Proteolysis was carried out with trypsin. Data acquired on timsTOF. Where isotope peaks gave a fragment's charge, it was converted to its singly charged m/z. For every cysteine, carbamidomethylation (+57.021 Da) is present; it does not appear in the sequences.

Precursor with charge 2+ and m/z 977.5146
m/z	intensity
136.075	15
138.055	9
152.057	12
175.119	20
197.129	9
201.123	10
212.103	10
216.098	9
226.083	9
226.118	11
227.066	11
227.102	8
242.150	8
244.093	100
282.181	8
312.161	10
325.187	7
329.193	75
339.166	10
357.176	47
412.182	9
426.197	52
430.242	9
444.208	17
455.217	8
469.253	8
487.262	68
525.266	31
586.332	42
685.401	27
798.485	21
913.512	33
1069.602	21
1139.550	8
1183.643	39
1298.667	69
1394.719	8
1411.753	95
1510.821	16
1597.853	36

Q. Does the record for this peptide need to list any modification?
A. None.

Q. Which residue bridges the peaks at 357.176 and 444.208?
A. Gap: 87.032 | Match: serine (S) | Residue mass: 87.032

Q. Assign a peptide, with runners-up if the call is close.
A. DQLSVLDNGVDIVVGTPGR
Confidence: 0.99

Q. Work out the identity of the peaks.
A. 175.119 is y1 | 201.123 is int(LS) | 216.098 is a2 | 226.083 is b2-H2O | 227.066 is b2-NH3 | 242.150 is int(QL) | 244.093 is b2 | 329.193 is y3 | 339.166 is b3-H2O | 357.176 is b3 | 426.197 is b4-H2O | 430.242 is y4 | 444.208 is b4 | 469.253 is y5-H2O | 487.262 is y5 | 525.266 is b5-H2O | 586.332 is y6 | 685.401 is y7 | 798.485 is y8 | 913.512 is y9 | 1069.602 is y11 | 1183.643 is y12 | 1298.667 is y13 | 1394.719 is y14-NH3 | 1411.753 is y14 | 1510.821 is y15 | 1597.853 is y16

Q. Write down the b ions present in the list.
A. b2, b3 and b4.

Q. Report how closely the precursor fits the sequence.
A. Calculation gives m/z 977.5156, hence an error of -1.1 ppm.

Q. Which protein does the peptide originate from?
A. ATP-dependent RNA helicase DDX1 (Ddx1, Q91VR5), residues 331 to 349.

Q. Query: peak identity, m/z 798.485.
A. What appears at m/z 798.485 is y8, namely the last 8 residues (IVVGTPGR), charge 1+.